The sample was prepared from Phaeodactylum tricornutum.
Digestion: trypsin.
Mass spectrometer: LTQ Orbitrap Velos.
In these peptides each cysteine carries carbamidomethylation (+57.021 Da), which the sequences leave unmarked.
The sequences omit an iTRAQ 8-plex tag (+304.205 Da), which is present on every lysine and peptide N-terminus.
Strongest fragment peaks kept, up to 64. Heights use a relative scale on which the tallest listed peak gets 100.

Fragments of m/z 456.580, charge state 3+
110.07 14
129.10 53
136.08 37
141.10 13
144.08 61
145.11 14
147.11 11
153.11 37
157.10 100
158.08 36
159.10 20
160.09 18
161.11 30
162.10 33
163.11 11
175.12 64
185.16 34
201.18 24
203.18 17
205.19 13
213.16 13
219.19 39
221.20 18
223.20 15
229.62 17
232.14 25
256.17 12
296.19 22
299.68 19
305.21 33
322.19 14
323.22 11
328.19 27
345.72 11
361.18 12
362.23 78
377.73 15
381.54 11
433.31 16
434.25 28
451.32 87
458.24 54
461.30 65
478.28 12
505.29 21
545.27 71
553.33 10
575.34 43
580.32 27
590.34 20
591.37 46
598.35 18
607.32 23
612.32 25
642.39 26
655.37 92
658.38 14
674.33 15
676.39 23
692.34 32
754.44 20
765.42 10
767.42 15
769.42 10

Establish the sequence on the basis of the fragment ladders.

The precursor's neutral mass is 1366.718 Da, given m/z 456.580 and charge 3+.

y series, C-terminal end first, starting from the mass of water plus a proton (19.018):
y1 175.12: +156.10 = R
y2 232.14: +57.02 = G
y3 361.18: +129.04 = E
y4 458.24: +97.06 = P
y5 545.27: +87.03 = S
y6 692.34: +147.07 = F
Whole peptide (MH+) minus the last y ion: 675.39 = unidentified residues

b series (read from the N-terminus; start 1.007, a proton):
b1 362.23: +361.22 = G with the terminal +304.21
b2 461.30: +99.07 = V
b3 575.34: +114.04 = N
b4 676.39: +101.05 = T

Match: GVNTFSPEGR, calculated mass 1366.715 Da.

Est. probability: 99%
Identified fragments:
175.12	y1
232.14	y2
361.18	y3
458.24	y4
229.62	y4++
545.27	y5
692.34	y6
362.23	b1
461.30	b2
575.34	b3
676.39	b4
674.33	y6-H2O
658.38	b4-H2O
433.31	a2